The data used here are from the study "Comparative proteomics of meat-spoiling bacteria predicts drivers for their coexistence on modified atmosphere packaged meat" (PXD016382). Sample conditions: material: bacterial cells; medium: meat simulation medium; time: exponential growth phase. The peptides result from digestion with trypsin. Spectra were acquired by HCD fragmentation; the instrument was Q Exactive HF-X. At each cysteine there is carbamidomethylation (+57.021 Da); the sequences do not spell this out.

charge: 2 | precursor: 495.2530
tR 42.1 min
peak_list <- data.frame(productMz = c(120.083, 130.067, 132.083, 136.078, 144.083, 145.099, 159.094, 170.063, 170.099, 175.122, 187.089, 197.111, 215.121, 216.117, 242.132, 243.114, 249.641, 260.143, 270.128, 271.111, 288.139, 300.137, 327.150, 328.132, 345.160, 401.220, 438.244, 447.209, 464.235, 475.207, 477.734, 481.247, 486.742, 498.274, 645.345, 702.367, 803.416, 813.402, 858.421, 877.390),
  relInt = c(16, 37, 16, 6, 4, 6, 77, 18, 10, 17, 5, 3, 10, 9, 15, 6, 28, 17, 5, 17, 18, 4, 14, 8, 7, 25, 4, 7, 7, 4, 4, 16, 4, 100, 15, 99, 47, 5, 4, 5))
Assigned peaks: y1 +R 175.12, y3 +PE 401.22, y4 +P 498.27, y4 2+ 249.64, y5 +F 645.35, y6 +G 702.37, y7 +T 803.42, b2 +WT 288.14, b3 +G 345.16, y4-NH3 481.25, b2-H2O 270.13, b3-H2O 327.15, a2 260.14, prec-NH3 2+ 486.74, imm. F 120.08, imm. W 159.09
Top candidate: WTGFPPER
Probability correct: 0.99
PTMs: none
Formula: C47H64N12O12
Calculated monoisotopic mass: 988.4767 Da
Mass error: +14.9 ppm
Intensity explained: 70%
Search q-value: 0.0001
Protein: L-lactate dehydrogenase (ldh, A0A2X0QQL6)
Location: 137-144
Neutral mass: 988.491 Da
Order not fixed by the main ion series: P6-E7